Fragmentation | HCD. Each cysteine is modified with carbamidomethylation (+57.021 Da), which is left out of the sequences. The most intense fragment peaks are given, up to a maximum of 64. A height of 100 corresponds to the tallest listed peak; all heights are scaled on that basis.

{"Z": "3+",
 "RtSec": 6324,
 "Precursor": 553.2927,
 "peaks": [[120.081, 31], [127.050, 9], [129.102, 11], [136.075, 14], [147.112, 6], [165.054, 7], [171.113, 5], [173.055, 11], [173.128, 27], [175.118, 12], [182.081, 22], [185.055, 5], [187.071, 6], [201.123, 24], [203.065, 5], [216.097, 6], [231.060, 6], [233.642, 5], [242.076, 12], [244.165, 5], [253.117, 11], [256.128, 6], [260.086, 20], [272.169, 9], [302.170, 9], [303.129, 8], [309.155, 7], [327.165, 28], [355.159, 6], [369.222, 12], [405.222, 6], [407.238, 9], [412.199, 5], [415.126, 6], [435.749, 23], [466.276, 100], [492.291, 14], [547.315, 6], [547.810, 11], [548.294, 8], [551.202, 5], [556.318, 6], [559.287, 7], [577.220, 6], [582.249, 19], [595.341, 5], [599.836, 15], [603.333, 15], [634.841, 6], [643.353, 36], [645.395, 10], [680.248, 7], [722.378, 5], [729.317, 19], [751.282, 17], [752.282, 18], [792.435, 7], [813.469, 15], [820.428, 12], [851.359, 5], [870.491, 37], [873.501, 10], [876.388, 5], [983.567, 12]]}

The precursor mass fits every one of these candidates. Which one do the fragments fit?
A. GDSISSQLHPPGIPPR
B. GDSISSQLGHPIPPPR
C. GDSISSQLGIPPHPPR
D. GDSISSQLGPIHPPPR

(D)
Number of matched b and y ions: 12 for A, 16 for B, 16 for C and 18 for D.

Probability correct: 99%
Peaks accounted for:
466.28,y4
870.49,y8
643.35,y12^2+
173.13,internal-SI-CO
201.12,internal-SI
435.75,y8^2+
260.09,b3
603.33,y5
599.84,y11^2+
813.47,y7
492.29,y9^2+
175.12,y1
983.57,y9
242.08,b3-H2O
369.22,y3
547.81,y10-NH3^2+
173.06,b2
272.17,y2
407.24,y7^2+
302.17,y5^2+
303.13,internal-SSQ
355.16,b4-H2O
405.22,internal-GPIH
216.10,internal-SQ
634.84,y12-NH3^2+
556.32,y10^2+
171.11,internal-LG
185.06,internal-DS-H2O
203.07,internal-DS
233.64,y4^2+